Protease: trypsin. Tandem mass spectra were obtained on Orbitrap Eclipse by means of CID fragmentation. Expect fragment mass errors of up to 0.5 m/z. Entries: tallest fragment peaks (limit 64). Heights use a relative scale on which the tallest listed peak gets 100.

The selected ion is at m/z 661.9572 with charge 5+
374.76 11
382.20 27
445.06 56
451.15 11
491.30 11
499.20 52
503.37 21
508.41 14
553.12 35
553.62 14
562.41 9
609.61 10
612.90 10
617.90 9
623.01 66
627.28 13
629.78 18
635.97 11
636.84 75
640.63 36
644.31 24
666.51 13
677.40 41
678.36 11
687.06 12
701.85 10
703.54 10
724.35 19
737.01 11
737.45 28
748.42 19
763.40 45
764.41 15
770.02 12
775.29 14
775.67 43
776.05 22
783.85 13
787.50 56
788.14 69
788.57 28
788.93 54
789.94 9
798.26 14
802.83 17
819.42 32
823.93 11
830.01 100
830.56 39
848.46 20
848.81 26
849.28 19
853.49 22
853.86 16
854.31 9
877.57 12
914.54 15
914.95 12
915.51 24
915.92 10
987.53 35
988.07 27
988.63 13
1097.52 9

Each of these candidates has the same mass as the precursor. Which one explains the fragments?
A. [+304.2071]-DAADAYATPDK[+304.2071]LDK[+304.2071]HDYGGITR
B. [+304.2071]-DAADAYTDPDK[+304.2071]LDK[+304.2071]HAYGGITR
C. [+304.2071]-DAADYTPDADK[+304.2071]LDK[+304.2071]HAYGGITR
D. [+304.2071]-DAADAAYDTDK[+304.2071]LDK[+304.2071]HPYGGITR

D, which is [+304.2071]-DAADAAYDTDK[+304.2071]LDK[+304.2071]HPYGGITR.

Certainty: 99%
Peak assignments: 503.37 [y5], 666.51 [y6], 763.40 [y7], 775.67 [y15 3+], 830.01 [y16 3+], 491.30 [b2], 562.41 [b3], 677.40 [b4], 748.42 [b5], 819.42 [b6], 1097.52 [b8], 987.53 [b13 2+], 678.36 [b4 isotope], 764.41 [y7 isotope]